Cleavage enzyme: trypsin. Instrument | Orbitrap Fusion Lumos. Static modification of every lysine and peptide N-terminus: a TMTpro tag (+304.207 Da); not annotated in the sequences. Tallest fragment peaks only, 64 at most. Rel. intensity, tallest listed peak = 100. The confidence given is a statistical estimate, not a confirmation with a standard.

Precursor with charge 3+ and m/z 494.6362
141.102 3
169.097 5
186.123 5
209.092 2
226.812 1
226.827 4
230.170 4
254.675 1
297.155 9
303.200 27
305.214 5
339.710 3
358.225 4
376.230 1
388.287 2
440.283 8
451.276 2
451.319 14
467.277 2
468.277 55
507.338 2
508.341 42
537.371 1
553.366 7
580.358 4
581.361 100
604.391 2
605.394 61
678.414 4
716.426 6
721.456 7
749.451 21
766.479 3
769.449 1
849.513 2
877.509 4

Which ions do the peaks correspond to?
{"y1 +K": 451.319, "y2 +G": 508.341, "y2²⁺": 254.675, "y3 +P": 605.394, "y3²⁺": 303.200, "y6²⁺ +PAQ": 451.276, "b1 +Y": 468.277, "b2 +L": 581.361, "b3 +P": 678.414, "b4 +A": 749.451, "b5 +Q": 877.509, "y4-NH3": 716.426, "a1": 440.283, "a2": 553.366, "a4": 721.456, "a5": 849.513, "internal PA-CO": 141.102, "internal PA": 169.097, "internal PAQ": 297.155, "cleaved tag": 305.214}

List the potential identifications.
YLPAQPGK
Certainty: high
Alternatives: none in contention

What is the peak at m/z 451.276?
Peak m/z 451.276 -> y6²⁺: the last 6 residues (PAQPGK), charge 2+.

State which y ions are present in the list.
y1, y2, y3 and y6.

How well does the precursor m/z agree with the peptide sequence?
With a calculated m/z of 494.6372, the error comes to -2.1 ppm.

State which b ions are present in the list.
b1, b2, b3, b4 and b5.